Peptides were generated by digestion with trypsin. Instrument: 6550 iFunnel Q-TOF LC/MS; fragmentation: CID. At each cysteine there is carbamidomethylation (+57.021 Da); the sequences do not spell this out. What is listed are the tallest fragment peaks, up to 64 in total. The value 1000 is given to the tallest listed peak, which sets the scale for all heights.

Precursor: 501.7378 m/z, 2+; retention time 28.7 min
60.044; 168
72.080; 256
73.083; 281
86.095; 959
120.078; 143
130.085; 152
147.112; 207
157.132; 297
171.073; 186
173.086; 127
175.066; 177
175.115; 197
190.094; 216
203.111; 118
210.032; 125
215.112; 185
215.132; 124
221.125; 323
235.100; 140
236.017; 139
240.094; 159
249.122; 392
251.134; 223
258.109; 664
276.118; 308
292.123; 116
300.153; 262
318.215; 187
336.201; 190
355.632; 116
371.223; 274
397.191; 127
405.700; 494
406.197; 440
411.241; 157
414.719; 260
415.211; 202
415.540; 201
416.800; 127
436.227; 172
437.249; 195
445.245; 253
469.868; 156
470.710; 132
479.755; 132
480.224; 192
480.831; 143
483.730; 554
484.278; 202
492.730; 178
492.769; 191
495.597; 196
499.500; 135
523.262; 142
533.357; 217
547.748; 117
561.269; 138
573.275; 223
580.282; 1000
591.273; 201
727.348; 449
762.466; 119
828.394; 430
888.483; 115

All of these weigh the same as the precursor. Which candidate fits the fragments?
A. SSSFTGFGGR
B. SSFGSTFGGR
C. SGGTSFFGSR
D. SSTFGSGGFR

Option: D; peptide: SSTFGSGGFR. The counts of b and y ions that match are 2 for A, 2 for B, 0 for C and 6 for D.

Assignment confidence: confident
Marked peaks: 436.227 (y(4)) | 523.262 (y(5) +S) | 580.282 (y(6) +G) | 727.348 (y(7) +F) | 828.394 (y(8) +T) | 276.118 (b(3) +SST) | 405.700 (y(8)-H2O++) | 258.109 (b(3)-H2O) | 60.044 (a(1)) | 492.730 (p-H2O++)